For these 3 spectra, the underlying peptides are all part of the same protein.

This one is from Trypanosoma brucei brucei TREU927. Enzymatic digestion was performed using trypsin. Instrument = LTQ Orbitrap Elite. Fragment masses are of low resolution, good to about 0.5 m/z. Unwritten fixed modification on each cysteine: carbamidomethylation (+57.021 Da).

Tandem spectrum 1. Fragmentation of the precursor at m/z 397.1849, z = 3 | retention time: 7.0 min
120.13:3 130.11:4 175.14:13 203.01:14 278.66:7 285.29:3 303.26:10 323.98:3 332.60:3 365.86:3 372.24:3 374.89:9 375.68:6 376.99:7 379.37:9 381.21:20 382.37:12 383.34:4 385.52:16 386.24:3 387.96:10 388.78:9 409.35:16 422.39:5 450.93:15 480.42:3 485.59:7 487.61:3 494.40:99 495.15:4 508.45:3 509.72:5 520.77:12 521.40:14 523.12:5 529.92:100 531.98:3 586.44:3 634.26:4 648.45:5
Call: MASSQEFPHR, very strong
Assigned peaks:
175.14	y1+
409.35	y3+
450.93	y7++
494.40	y8++
529.92	y9++
203.01	b2+
634.26	b6+
508.45	b9++
520.77	y9-H2O++
120.13	immonium F

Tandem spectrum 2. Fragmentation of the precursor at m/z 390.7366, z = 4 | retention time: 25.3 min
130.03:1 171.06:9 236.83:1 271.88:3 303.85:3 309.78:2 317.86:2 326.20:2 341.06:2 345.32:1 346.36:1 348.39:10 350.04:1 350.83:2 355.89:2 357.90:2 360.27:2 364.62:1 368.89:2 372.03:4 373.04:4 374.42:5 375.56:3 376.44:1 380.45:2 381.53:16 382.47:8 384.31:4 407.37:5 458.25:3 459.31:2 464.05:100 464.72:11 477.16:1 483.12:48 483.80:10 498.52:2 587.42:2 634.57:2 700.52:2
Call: LGPRPLIILDHSTK, very strong
Assigned peaks:
587.42	y5+
464.05	y8++
483.12	y13+++
171.06	b2+
634.57	b6+
374.42	b7++

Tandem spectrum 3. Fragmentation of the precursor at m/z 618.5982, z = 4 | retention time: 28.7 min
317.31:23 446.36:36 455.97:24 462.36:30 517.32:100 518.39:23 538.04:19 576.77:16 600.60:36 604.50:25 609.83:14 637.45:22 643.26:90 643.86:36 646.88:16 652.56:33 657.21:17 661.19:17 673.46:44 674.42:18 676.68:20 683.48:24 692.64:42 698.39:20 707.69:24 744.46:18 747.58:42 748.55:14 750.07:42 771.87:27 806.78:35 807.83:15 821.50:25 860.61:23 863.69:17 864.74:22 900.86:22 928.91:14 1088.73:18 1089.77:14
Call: LGPRPLIILDHSTKGEAGVAEAAR, very strong
Assigned peaks:
317.31	y3+
446.36	y4+
517.32	y5+
673.46	y7+
744.46	y8+
692.64	y14++
462.36	y14+++
750.07	y15++
806.78	y16++
538.04	y16+++
747.58	b7+
860.61	b8+
1088.73	b10+
657.21	b12++
707.69	b13++
771.87	b14++
864.74	b16++
576.77	b16+++
600.60	b17+++
928.91	b18++
652.56	b19+++
683.48	y14-H2O++ or y20+++
518.39	y5+ isotope
674.42	y7+ isotope
748.55	b7+ isotope
1089.77	b10+ isotope

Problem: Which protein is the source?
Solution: AB hydrolase-1 domain-containing protein (Tb07.15M23.630, Q57Y49).

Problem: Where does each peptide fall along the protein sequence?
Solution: LGPRPLIILDHSTK (71-84), LGPRPLIILDHSTKGEAGVAEAAR (71-94), MASSQEFPHR (160-169).

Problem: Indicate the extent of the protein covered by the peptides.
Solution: 9% (34 of 378 residues).